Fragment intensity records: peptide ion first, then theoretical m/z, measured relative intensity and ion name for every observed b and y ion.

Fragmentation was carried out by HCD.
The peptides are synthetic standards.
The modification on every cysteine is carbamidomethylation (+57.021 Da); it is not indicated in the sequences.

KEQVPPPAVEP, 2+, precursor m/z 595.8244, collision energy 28
116.071	999	y1
245.113	364	y2
340.192	121	b6++
388.719	63	b7++
424.237	190	b8++
485.272	319	b4
538.293	187	b10++
582.325	98	b5
706.377	212	y7
847.467	378	b8
946.536	388	b9
1062.547	518	y10
1075.578	409	b10

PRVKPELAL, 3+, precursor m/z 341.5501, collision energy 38
132.102	999	y1
203.139	84	y2
254.161	937	b2
353.230	535	b3
354.214	73	b6++
410.756	67	b7++
481.325	563	b4
707.420	239	b6

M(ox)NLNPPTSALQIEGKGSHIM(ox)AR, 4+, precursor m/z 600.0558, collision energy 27
175.119	26	y1
262.086	177	b2
375.170	155	b3
394.198	20	y7++
485.929	37	y13+++
486.756	43	y9++
489.213	160	b4
538.619	51	y15+++
551.277	70	y10++
572.302	51	y16+++
604.653	103	y17+++
607.819	107	y11++
637.004	999	y18+++
643.334	26	y5
671.848	112	y12++
675.018	84	y19+++
728.390	89	y13++
763.909	53	y14++
787.388	40	y7
807.425	96	y15++
857.949	39	y16++
906.475	104	y17++
942.435	30	b9
955.002	36	y18++

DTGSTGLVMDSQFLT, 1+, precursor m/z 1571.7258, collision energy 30
217.082	54	b2
274.103	60	b3
361.135	92	b4
519.205	314	b6
632.289	999	b7
731.357	872	b8
862.398	189	b9
977.424	159	b10
1064.456	94	b11
1339.583	120	b13

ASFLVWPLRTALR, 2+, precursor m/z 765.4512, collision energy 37
175.119	999	y1
306.145	618	b3
419.229	586	b4
506.806	207	y8++
518.297	132	b5
826.526	221	y7
1070.615	130	b9
1111.673	140	y9
1355.783	206	b12

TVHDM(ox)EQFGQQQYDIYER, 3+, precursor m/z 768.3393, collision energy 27
175.119	198	y1
304.162	243	y2
338.182	211	b3
429.177	220	b7++
467.225	611	y3
580.309	418	y4
695.336	519	y5
723.309	240	b12++
729.287	299	b6
857.346	724	b7
858.399	999	y6
986.458	844	y7
1004.414	217	b8
1061.436	305	b9
1114.516	480	y8

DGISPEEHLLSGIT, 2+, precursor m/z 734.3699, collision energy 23
120.066	182	y1
173.056	21	b2
233.150	179	y2
286.140	562	b3
290.171	120	y3
373.172	698	b4
377.203	334	y4
489.730	12	b9++
490.287	49	y5
546.272	93	b10++
548.288	203	y10++
589.788	112	b11++
591.804	545	y11++
599.267	11	b6
618.299	999	b12++
648.346	40	y12++
674.841	931	b13++
676.856	20	y13++
728.310	19	b7
740.430	30	y7
865.369	18	b8
869.473	22	y8
978.453	92	b9
998.515	29	y9
1091.537	552	b10
1095.568	736	y10
1178.569	231	b11
1182.600	501	y11
1235.590	760	b12
1348.674	89	b13

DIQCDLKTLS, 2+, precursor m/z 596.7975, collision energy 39
106.050	544	y1
219.134	366	y2
229.118	999	b2
320.182	38	y3
357.177	450	b3
448.277	633	y4
517.208	300	b4
561.361	185	y5
632.234	332	b5
676.388	125	y6
745.319	171	b6
836.418	113	y7
964.477	41	y8
974.461	333	b8
1087.545	32	b9